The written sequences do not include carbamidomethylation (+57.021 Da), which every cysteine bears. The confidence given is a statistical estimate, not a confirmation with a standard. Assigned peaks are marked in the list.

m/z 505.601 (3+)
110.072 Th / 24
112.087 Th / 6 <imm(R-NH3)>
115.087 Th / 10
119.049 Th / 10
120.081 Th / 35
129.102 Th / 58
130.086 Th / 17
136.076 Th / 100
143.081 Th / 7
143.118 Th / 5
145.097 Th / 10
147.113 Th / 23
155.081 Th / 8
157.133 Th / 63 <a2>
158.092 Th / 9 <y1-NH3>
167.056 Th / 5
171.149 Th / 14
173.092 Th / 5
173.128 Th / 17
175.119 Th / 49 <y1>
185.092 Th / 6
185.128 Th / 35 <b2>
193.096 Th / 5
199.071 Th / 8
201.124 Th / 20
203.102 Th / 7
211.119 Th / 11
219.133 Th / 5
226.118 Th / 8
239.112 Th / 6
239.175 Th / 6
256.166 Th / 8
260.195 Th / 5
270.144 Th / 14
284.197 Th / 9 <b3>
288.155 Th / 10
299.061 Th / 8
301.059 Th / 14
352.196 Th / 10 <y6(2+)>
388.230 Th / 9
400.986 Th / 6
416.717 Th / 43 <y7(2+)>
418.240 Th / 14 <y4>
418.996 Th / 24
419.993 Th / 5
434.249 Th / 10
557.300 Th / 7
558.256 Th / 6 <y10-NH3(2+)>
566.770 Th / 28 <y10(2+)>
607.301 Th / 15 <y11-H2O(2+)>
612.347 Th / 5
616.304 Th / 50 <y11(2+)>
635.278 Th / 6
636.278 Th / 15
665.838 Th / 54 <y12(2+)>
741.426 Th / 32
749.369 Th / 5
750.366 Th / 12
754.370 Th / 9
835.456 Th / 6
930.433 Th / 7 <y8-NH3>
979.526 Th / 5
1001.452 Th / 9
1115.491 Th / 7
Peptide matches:
1) ALVVNADERESGVR (0.99)
Matched intensity: 38%
Backbone bonds with an ion: 7 of 13
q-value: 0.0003
Precursor neutral mass: 1513.781 Da
Order not shown by the fragments: A1-L2, N5-D7, R9-E10, S11-V13

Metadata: The peptides result from digestion with trypsin. Spectra were acquired by HCD fragmentation; the instrument was Q Exactive.